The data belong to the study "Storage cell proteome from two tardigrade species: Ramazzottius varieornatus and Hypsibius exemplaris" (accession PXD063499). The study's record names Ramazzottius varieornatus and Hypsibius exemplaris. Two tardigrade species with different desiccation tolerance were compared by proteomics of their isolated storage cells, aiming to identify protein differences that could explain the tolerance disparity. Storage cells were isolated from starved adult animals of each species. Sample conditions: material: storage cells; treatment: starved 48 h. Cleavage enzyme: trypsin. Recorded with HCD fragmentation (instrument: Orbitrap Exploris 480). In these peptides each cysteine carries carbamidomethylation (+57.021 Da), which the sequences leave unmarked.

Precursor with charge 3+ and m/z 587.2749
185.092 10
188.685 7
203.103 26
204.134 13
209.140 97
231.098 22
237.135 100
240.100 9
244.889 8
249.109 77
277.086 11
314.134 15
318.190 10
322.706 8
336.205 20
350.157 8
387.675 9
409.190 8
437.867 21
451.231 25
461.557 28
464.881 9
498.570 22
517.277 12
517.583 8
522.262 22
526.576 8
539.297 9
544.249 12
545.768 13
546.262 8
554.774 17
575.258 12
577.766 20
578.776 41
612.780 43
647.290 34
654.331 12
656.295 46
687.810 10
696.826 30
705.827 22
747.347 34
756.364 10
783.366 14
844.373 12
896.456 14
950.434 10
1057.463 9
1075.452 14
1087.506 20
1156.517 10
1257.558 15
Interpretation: HVVDAQGNEHHSVTTE
Conf.: 0.90
Modifications: none; Calculated monoisotopic mass: 1758.7921 Da; Mass error: +6.1 ppm; Source protein: Uncharacterized protein (RvY_17964-1, A0A1D1W425); Order not fixed by the main ion series: H1-V2, Q6-E9, T15-E16
Matched peaks:
185.092 10 int. TT-H2O
188.685 7 ?
203.103 26 int. TT
204.134 13 ?
209.140 97 a2+
231.098 22 y2-H2O+
237.135 100 b2+
240.100 9 ?
244.889 8 ?
249.109 77 y2+
277.086 11 ?
314.134 15 ?
318.190 10 b3-H2O+
322.706 8 ?
336.205 20 b3+
350.157 8 y3+
387.675 9 ?
409.190 8 ?
437.867 21 ?
451.231 25 b4+
461.557 28 ?
464.881 9 ?
498.570 22 ?
517.277 12 ?
517.583 8 ?
522.262 22 b5+
526.576 8 ?
539.297 9 ?
544.249 12 b10++
545.768 13 ?
546.262 8 ?
554.774 17 ?
575.258 12 ?
577.766 20 ?
578.776 41 ?
612.780 43 b11++
647.290 34 b12-H2O++
654.331 12 ?
656.295 46 b12++
687.810 10 ?
696.826 30 b13-H2O++
705.827 22 b13++
747.347 34 b14-H2O++
756.364 10 b14++
783.366 14 ?
844.373 12 ?
896.456 14 ?
950.434 10 b9+
1057.463 9 ?
1075.452 14 ?
1087.506 20 b10+
1156.517 10 ?
1257.558 15 ?